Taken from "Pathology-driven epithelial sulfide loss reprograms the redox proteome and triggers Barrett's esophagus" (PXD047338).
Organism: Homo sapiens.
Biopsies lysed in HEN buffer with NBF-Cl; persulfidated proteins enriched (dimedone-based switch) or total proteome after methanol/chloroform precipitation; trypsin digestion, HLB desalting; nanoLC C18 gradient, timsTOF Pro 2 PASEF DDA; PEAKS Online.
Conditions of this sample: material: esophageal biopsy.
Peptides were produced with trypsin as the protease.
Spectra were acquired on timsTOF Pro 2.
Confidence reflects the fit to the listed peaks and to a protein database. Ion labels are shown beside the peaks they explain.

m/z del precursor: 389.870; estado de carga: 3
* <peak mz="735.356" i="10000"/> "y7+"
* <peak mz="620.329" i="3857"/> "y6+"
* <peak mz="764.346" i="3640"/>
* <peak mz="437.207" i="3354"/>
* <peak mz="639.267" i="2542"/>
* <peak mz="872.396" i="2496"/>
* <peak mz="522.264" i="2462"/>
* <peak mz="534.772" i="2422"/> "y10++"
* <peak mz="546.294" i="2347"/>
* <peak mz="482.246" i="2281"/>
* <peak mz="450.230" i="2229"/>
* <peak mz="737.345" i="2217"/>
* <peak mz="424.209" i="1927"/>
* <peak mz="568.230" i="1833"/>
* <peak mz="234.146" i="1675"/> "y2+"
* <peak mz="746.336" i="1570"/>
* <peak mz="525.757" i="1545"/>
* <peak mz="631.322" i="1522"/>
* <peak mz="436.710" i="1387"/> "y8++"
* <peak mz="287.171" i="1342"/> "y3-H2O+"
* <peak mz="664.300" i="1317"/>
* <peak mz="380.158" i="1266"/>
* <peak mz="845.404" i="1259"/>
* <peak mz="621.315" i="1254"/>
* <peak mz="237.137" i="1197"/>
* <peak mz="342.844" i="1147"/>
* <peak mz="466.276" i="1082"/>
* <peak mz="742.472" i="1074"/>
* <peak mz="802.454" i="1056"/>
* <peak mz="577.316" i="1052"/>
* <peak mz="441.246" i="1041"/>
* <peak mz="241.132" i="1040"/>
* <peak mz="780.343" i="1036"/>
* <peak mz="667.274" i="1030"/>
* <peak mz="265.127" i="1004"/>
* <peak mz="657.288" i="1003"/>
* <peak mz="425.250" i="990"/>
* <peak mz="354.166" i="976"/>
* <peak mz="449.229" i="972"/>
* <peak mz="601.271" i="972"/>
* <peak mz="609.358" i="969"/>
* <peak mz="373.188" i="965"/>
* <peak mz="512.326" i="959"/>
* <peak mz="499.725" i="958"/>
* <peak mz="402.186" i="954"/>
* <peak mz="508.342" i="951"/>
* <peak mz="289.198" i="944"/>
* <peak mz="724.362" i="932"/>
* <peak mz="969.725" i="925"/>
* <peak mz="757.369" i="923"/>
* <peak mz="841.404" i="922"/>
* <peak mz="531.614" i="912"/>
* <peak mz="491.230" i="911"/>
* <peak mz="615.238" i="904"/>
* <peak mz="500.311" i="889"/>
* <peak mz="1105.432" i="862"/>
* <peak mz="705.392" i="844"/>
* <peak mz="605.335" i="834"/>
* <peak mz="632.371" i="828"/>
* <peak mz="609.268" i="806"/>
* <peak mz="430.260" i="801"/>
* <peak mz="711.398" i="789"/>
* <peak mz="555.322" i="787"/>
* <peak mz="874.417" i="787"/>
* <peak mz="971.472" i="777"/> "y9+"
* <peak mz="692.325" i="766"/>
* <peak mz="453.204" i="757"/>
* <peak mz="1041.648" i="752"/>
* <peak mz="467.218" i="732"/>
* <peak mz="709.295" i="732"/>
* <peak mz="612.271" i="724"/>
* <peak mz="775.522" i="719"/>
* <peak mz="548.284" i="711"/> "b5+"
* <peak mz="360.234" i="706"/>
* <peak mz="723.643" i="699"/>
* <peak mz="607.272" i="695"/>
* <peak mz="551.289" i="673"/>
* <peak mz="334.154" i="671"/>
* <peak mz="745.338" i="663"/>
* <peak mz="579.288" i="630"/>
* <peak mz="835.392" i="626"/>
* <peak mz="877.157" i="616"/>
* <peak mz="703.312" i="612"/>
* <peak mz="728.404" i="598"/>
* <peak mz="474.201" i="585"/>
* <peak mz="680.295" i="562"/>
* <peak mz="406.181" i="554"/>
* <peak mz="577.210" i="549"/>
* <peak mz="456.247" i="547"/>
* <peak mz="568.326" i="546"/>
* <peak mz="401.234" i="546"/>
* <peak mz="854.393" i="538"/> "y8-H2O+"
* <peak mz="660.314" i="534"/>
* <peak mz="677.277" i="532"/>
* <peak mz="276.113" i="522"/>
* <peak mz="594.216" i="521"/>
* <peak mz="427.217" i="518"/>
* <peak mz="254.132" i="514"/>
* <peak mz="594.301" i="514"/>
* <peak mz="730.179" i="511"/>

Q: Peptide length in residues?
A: 11 amino acid residues.

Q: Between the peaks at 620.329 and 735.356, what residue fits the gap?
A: Subtraction gives 115.027, which matches the residue mass of aspartate (D) (115.027).

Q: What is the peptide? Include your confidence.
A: VPVHDVTDASK (almost certain)

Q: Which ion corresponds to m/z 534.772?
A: m/z 534.772 is labelled y10++, which refers to the last 10 residues (PVHDVTDASK), charge 2+.

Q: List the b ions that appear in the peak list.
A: b5.

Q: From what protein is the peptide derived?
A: Filamin-A (FLNA, P21333), residues 1440 to 1450.